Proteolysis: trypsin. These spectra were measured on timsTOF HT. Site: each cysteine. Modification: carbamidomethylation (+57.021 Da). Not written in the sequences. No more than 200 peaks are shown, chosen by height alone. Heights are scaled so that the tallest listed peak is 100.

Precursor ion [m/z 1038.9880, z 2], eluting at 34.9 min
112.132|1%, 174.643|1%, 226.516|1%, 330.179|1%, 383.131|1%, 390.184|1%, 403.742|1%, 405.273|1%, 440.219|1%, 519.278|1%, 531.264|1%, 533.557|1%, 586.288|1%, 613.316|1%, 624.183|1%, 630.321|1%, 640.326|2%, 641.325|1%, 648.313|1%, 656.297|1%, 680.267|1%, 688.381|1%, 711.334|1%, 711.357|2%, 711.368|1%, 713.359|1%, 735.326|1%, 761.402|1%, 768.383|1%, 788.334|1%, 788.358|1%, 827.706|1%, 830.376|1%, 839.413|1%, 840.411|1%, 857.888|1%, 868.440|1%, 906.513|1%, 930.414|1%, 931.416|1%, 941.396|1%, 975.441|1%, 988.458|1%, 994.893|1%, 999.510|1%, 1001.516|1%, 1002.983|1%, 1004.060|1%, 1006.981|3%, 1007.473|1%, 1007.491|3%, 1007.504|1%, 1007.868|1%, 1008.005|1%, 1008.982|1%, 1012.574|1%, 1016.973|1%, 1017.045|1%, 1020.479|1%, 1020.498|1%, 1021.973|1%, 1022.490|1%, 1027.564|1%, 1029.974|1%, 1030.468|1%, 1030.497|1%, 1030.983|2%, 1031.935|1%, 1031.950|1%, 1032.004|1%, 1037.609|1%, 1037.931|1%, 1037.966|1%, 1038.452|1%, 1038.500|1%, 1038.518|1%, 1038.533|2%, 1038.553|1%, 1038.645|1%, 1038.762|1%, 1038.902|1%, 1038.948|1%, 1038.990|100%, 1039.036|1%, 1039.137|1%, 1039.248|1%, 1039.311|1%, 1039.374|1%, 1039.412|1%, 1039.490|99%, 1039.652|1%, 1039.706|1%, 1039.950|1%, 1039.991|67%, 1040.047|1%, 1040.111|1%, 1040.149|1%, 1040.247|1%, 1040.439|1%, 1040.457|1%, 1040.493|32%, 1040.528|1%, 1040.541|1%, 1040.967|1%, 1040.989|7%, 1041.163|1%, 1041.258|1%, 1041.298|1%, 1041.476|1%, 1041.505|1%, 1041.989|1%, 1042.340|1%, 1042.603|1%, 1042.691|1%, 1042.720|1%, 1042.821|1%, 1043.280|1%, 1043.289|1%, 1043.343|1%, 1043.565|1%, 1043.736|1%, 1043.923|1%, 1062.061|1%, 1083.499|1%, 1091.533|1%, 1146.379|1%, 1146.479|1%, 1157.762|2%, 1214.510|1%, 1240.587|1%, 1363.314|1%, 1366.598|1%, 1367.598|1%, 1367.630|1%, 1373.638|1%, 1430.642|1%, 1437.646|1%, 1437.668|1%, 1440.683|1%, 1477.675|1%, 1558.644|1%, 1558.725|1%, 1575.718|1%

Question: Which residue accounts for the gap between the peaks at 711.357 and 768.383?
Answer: With a residue mass of 57.021, glycine (G) matches the gap of 57.026.

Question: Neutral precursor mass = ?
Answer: By the relation M = (m/z − 1.00728) × 2, M is 2075.961 Da.

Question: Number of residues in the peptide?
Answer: Residue count: 21.

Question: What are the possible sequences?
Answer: GLQFGHAGAM[Oxidation]AGSDLETAEAK
Reliability: secure

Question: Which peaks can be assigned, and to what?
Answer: 519.278 is y5 | 630.321 is y6-H2O | 640.326 is b6 | 641.325 is b6 isotope | 648.313 is y6 | 711.357 is b7 | 761.402 is y7 | 768.383 is b8 | 830.376 is b17++ | 839.413 is b9 | 840.411 is b9 isotope | 930.414 is b19++ | 1006.981 is precursor-CH4SO++ | 1007.491 is precursor-CH4SO++ isotope | 1020.479 is y10 | 1029.974 is precursor-H2O++ | 1030.468 is precursor-H2O++ isotope | 1038.990 is precursor++ | 1091.533 is y11 | 1366.598 is y14 | 1437.646 is y15 | 1558.725 is b16

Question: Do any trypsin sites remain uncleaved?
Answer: The peptide contains none.

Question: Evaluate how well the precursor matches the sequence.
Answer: Against the calculated m/z of 1038.9864, the error is +1.6 ppm.